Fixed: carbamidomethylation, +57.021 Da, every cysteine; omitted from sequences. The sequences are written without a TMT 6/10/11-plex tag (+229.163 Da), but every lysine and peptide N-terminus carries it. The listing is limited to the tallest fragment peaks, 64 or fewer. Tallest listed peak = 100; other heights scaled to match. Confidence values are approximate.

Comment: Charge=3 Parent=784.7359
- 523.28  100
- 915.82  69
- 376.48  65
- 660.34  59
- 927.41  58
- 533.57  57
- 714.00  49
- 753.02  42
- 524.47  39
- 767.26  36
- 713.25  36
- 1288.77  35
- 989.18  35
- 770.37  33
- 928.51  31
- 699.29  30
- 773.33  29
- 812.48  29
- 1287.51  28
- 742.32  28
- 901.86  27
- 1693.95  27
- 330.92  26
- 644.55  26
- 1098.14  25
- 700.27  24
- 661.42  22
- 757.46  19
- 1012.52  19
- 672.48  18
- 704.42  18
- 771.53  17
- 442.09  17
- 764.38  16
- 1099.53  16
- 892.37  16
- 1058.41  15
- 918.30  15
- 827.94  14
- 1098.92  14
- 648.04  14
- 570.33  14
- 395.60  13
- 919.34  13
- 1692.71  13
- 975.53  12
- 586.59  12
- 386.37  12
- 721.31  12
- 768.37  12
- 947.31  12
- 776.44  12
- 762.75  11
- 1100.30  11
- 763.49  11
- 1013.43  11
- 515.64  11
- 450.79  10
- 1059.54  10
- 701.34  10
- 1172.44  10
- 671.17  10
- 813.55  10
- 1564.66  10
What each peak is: y3^2+ = 330.92, y1 = 376.48, b2 = 442.09, y2 = 523.28, y2 isotope = 524.47, y6^2+ = 533.57, b3 = 570.33, b9^2+ = 644.55, y8^2+ = 648.04, y3 = 660.34, y3 isotope = 661.42, b4 = 699.29, y9-18^2+ = 704.42, y9^2+ = 713.25, b11-18^2+ = 773.33, b5 = 812.48, b5 isotope = 813.55, y12^2+ = 892.37, b13^2+ = 915.82, y5 = 918.30, b6 = 927.41, b6 isotope = 928.51, b14^2+ = 989.18, y14^2+ = 1012.52, b7 = 1058.41, b7 isotope = 1059.54, b8 = 1172.44, b9 = 1287.51, b12 = 1692.71
Ranking:
- VLQELDMNDFEEHFK (0.99)
Monoisotopic mass: 2351.1873 Da
Bonds covered: 13 of 14
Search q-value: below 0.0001
Protein match: Formin-like protein 1 (Fmnl1, Q9JL26)
Species: Mus musculus

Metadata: Source species: Mus musculus. The sample: strain: C57BL/6J background; material: hippocampus; time: postnatal day 20; extract: total proteome (phospho-enrichment flow-through), high-pH reversed-phase fraction; tmt mix: 5 control and 5 Ndr1/2 double knockout hippocampi; fraction: high-pH fraction 4. Proteolysis: trypsin. Instrument and fragmentation method: Orbitrap Eclipse, CID. Expect fragment mass errors of up to 0.5 m/z.